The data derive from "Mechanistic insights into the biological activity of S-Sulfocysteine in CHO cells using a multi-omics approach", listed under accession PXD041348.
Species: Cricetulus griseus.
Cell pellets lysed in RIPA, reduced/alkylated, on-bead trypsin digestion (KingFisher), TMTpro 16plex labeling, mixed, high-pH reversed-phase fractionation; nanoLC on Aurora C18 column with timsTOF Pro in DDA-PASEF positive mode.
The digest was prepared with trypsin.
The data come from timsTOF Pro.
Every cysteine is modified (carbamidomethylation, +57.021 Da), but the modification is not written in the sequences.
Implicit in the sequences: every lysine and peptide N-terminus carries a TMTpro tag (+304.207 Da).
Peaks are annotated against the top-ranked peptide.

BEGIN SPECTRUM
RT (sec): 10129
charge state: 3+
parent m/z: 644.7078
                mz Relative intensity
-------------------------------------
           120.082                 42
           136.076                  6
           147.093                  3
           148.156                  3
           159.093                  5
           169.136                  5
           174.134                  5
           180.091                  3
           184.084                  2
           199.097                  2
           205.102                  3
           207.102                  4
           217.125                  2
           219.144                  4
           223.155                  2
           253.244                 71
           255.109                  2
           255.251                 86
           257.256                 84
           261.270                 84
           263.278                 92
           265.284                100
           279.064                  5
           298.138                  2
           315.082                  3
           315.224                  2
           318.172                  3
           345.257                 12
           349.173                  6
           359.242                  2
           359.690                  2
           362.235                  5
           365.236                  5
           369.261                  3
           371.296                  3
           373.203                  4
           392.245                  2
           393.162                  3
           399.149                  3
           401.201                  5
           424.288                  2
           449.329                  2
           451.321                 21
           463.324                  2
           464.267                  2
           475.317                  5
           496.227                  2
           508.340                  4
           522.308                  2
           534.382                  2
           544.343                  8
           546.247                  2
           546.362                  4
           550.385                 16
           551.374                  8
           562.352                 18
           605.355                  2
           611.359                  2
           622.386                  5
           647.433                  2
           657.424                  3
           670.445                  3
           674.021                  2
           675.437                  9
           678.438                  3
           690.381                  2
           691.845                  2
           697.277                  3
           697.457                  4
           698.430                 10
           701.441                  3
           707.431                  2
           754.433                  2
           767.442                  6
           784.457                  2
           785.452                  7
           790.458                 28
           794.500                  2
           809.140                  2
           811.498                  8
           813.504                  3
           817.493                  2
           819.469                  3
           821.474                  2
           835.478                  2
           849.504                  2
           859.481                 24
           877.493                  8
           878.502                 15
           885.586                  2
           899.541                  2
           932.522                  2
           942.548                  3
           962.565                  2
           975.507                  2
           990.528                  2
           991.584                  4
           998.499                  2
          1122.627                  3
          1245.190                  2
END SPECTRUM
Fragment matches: y1+ +K (451.321), y2+ +V (550.385), y3+ +F (697.457), y4+ +N (811.498), y5+ +M (942.548), b1+ +G (362.235), b2+ +L (475.317), b3+ +S (562.352), b4+ +L (675.437), b5+ +D (790.458), b6+ +S (877.493), b3-H2O+ (544.343), b4-H2O+ (657.424), b6-H2O+ (859.481), a6+ (849.504), imm(F) (120.082)
Interpretation: GLSLDSLMNFVK
Est. probability: 0.99
Alternatives: none in contention
Theoretical neutral mass: 1931.1047 Da
Error: -1.6 ppm
Cleavages seen: 11 of 11
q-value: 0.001
Stretches of unproven order: none